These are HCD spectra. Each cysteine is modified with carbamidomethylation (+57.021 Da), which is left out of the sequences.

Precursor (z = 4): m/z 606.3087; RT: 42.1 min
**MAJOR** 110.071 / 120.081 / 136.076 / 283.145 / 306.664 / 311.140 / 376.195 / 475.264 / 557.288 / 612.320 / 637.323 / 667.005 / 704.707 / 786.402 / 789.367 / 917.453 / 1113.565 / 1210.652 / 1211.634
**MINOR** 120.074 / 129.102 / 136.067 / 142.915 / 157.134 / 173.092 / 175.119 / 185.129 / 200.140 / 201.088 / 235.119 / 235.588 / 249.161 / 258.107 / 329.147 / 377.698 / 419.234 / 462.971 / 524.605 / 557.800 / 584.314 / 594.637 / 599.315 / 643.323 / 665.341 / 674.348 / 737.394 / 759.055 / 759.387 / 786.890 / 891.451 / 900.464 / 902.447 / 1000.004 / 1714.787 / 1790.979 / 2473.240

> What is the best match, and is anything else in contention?
FYIAEQVSHHPPVSAFHVSNR - high, 99%

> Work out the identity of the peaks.
110.071 immonium H | 120.081 immonium F | 136.076 immonium Y | 157.134 internal IA-CO | 173.092 internal AE-CO | 175.119 y1 | 185.129 internal IA | 201.088 internal AE | 235.119 internal HP | 258.107 internal EQ | 283.145 a2 | 306.664 y5(2+) | 311.140 b2 | 329.147 internal AEQ | 376.195 y3 | 475.264 y4 | 524.605 y14(3+) | 557.288 y10(2+) | 599.315 internal PPVSAF | 612.320 y5 | 643.323 y17(3+) | 665.341 y12-H2O(2+) | 667.005 y18(3+) | 674.348 y12(2+) | 704.707 y19(3+) | 759.055 y20(3+) | 759.387 y6 | 786.402 y14(2+) | 891.451 y16-NH3(2+) | 917.453 y8 | 1000.004 y18(2+) | 1113.565 y10 | 1210.652 y11

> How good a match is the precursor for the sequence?
The computed m/z is 606.3067; the error is therefore +3.3 ppm.